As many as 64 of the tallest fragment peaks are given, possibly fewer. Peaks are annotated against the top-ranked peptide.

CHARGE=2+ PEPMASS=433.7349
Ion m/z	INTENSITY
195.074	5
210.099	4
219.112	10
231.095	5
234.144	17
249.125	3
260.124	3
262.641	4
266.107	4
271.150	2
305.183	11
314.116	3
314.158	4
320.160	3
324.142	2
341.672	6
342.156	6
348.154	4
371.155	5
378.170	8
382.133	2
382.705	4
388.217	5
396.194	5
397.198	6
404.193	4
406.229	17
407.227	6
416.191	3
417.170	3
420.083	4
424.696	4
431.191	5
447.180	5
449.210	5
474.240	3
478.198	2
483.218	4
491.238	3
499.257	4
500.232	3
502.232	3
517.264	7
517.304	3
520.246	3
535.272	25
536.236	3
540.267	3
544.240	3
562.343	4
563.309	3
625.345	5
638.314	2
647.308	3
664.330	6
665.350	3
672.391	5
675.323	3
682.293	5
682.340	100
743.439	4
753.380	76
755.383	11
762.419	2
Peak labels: 234.144 y_2 +SK, 305.183 y_3 +A, 406.229 y_4 +T, 535.272 y_5 +E, 682.340 y_6 +F, 341.672 y_6(2+), 753.380 y_7 +A, 388.217 y_4-H2O, 517.264 y_5-H2O, 664.330 y_6-H2O, 219.112 internal AF, 260.124 internal TAS, 348.154 internal AFE
Best hit: LAFETASK
Chance of being right: 99%
Calculated monoisotopic mass: 865.4545 Da
Error: +0.8 ppm
Intensity explained: 59%
Bond coverage: 6 of 7
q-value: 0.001
Neutral mass: 865.455 Da
Order taken from the database: S7-K8

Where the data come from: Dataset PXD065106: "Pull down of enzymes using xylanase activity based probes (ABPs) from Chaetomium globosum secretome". Sample species: Chaetomium globosum. Conditions of this sample: material: secretome; medium: Mandels medium with 10 g/L arabinoxylan; extract: streptavidin bead pull-down, tryptic digest. Cleaved with trypsin. Tandem mass spectra were obtained on timsTOF HT.